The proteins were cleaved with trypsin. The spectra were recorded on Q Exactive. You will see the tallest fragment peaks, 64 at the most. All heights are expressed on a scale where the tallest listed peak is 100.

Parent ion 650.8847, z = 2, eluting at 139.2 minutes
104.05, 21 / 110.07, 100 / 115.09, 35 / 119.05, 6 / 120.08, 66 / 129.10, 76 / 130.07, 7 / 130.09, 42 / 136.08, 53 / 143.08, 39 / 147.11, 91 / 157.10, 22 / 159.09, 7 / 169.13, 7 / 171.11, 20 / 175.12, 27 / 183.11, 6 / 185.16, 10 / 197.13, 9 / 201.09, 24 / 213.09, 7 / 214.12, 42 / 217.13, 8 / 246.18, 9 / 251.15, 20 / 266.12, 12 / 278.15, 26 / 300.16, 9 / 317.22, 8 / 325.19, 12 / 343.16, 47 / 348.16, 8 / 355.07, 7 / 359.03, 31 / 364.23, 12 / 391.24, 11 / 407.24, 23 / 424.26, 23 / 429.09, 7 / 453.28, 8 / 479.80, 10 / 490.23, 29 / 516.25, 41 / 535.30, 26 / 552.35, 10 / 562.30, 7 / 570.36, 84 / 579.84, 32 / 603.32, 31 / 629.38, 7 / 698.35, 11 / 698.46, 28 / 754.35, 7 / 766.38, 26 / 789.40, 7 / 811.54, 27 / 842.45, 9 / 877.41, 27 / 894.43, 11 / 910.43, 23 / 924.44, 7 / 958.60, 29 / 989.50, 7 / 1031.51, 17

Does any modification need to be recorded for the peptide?
Yes, this peptide carries carbamylation on the N-terminus.

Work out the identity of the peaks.
147.11 y1 +K | 246.18 y2 +V | 317.22 y3 +A | 570.36 y6 +PGV | 698.46 y7 +K | 811.54 y8 +L | 958.60 y9 +F | 479.80 y9 2+ | 579.84 y11 2+ +AE | 143.08 b1 +(+43.01)-V | 214.12 b2 +A | 343.16 b3 +E | 490.23 b4 +F | 603.32 b5 +L | 129.10 y1-H2O | 130.09 y1-NH3 | 115.09 a1 | 157.10 internal GV | 171.11 internal VA | 201.09 internal AE | 325.19 internal PGVA | 348.16 internal AEF | 120.08 immonium F

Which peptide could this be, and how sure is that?
1. (+43.01)-VAEFLKPGVAVK (confidence 90%)

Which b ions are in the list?
b1, b2, b3, b4 and b5.

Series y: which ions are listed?
y1, y2, y3, y6, y7, y8, y9 and y11.

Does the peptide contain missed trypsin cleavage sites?
None.

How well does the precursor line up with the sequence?
Taking 650.8848 as the calculated m/z, the error equals -0.2 ppm.